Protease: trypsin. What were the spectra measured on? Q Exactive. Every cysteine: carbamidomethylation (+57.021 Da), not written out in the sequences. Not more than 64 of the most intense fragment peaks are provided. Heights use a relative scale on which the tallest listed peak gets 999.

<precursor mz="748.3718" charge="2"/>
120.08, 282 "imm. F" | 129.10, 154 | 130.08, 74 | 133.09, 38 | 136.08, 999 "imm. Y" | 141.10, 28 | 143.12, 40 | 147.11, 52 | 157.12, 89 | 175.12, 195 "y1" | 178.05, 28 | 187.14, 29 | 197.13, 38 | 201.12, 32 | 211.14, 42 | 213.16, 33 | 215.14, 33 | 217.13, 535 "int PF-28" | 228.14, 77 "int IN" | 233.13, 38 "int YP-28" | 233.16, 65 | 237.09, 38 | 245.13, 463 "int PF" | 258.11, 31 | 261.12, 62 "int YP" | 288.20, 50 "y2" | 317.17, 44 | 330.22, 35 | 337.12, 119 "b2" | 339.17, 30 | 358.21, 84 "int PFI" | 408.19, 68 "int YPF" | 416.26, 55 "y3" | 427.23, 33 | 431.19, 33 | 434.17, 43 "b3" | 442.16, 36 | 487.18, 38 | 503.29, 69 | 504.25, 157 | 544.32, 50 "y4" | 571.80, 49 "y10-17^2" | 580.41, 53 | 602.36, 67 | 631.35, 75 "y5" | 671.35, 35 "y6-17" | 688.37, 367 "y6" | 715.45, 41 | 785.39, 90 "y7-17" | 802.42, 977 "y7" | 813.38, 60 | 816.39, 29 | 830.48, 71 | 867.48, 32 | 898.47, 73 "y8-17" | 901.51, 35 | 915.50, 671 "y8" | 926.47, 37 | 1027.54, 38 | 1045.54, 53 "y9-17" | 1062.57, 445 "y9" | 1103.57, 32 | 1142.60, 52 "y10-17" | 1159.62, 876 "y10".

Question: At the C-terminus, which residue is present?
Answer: It is arginine (R).

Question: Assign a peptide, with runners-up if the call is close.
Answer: [+42.0106]-MYPFINGSQQLR
How sure: confident, 99%

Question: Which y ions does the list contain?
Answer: y1, y2, y3, y4, y5, y6, y7, y8, y9 and y10.

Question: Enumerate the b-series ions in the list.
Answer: b2 and b3.

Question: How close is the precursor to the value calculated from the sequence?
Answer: By calculation the m/z is 748.3717, which means an error of +0.1 ppm.

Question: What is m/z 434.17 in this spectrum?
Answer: The peak at m/z 434.17 belongs to b3, i.e. the first 3 residues (MYP), charge 1+.